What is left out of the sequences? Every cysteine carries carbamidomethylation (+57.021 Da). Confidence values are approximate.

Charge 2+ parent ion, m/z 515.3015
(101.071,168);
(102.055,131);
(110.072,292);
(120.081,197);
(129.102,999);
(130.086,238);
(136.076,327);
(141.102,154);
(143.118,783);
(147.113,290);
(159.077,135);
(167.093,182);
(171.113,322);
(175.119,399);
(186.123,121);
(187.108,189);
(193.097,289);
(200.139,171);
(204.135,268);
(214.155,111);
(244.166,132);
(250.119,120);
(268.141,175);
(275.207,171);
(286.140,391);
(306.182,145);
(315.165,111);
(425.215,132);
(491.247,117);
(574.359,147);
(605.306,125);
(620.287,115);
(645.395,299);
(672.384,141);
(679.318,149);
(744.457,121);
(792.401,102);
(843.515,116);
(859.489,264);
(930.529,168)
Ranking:
#1 VADVAALDKK 99%
Mods: none
Chemical formula: C45H80N12O15
Calculated mass: 1028.5866 Da
Error: +1.8 ppm
Explained intensity: 47%
Bond coverage: 7 of 9
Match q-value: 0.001
Protein: Alpha-1,4 glucan phosphorylase (PYGL, A0A9L0TSV9)
Measured neutral mass: 1028.588 Da
Explained peaks:
y1-18	129.102
a2	143.118
b3	286.140
b2	171.113
y6	645.395
y1	147.113
y8	859.489
y1-17	130.086
y2	275.207
y9	930.529
y5	574.359
y7	744.457

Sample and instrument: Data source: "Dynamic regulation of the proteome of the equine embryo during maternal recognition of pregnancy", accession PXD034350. The sample was taken from Equus caballus. Embryo samples concentrated on 10K Amicon filters, short SDS-PAGE, in-gel reduction, alkylation, LysC and trypsin digestion; nano-LC on a 50 cm C18 EasySpray column coupled to a Q Exactive HF-X, data-dependent acquisition, MaxQuant analysis. Protease used: trypsin. The method of fragmentation was HCD.